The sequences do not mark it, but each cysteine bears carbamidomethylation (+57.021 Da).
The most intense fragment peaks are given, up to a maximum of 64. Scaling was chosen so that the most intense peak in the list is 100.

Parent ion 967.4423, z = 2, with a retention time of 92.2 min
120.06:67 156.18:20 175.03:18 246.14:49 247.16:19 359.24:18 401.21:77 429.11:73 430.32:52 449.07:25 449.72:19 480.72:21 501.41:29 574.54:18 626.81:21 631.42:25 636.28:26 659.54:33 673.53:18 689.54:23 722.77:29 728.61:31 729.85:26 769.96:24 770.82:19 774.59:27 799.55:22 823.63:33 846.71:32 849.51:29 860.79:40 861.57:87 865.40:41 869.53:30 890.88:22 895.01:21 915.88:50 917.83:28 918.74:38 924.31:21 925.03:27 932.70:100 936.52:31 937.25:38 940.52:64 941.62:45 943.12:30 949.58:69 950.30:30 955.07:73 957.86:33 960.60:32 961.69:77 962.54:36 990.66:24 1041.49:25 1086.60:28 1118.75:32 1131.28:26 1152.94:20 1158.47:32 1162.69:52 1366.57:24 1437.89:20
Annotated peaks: 120.06: immonium F | 175.03: y1+ | 246.14: y2+ | 359.24: y3+ | 429.11: b4+ | 501.41: y5+ | 631.42: y13++ | 659.54: y7+ | 673.53: b6+ | 774.59: y8+ | 861.57: y9+ | 869.53: b8-H2O+ | 932.70: y10+ | 1162.69: y12+
Rank 1: [Gln->pyro-Glu]-QLGFEDVDDASDGTAALAR
Est. probability: 99%
Mods: cyclisation to pyroglutamate on the N-terminus
Molecular formula: C81H124N22O33
Monoisotopic mass: 1932.8701 Da
Precursor error: -0.0 ppm
Matched intensity: 28%
Cleavages seen: 11 of 18
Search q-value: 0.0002
Protein: Response regulator (BK022_06525, A0A1S1P7M1)
Protein positions: 28-46
Organism: Methylorubrum extorquens
Order not fixed by the main ion series: Q1-F4, E5-D6, G13-T14

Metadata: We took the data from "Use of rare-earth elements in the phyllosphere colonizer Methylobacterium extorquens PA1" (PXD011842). The sample was sourced from Methylorubrum extorquens PA1. Proteins were proteolysed with trypsin. The measurements used Orbitrap Fusion as the mass spectrometer and HCD for fragmentation. Fragment m/z values are accurate only to about 0.5.